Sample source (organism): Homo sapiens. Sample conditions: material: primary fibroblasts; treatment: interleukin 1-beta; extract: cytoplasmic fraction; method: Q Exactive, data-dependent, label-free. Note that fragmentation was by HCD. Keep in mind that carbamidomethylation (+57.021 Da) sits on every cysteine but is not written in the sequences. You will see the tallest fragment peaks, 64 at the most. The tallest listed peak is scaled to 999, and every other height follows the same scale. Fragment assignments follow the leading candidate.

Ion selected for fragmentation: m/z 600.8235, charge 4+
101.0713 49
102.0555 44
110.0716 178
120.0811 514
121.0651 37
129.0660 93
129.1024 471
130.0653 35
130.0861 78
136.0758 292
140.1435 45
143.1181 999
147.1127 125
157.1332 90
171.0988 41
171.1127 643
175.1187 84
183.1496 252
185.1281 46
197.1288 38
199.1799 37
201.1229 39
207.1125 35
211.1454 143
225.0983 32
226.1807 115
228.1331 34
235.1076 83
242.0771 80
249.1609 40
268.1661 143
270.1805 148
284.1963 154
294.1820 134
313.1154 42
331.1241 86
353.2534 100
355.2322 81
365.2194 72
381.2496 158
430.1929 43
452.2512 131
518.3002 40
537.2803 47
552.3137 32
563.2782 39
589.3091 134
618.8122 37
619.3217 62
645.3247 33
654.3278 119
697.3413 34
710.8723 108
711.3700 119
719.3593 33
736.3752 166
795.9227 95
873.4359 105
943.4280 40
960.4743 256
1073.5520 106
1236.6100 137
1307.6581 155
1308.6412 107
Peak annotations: y(1) +K 147.1127, y(2) +F 294.1820, y(3) +A 365.2194, y(4) +S 452.2512, y(5) +H 589.3091, y(6) +F 736.3752, y(7) +H 873.4359, y(8) +S 960.4743, y(9) +L 1073.5520, y(9)++ 537.2803, y(10) +Y 1236.6100, y(10)++ 618.8122, y(11) +A 1307.6581, y(11)++ 654.3278, y(12)++ +I 710.8723, y(14)++ +GL 795.9227, b(2) +AV 171.1127, b(3) +V 270.1805, b(8) 697.3413, y(1)-H2O 129.1024, y(1)-NH3 130.0861, y(6)-NH3 719.3593, y(8)-NH3 943.4280, y(11)-H2O++ 645.3247, a(2) 143.1181, internal-AG-CO 101.0713, internal-AG 129.0660, internal-IA-CO 157.1332, internal-PL-CO 183.1496, internal-IA 185.1281, internal-LS 201.1229, internal-AY-CO 207.1125, internal-PL 211.1454, internal-SH 225.0983, internal-VAG 228.1331, internal-AY 235.1076, internal-PLG 268.1661, internal-LGL 284.1963, internal-AGSD 331.1241, internal-GLIA 355.2322, internal-PLGL 381.2496, imm. H 110.0716, imm. F 120.0811, imm. Y 136.0758, y(12)++ isotope 711.3700
Call: AVVAGSDPLGLIAYLSHFHSAFK - 99%
Chemical formula: C113H170N28O30; Monoisotopic mass: 2399.2638 Da; Protein's organism: Homo sapiens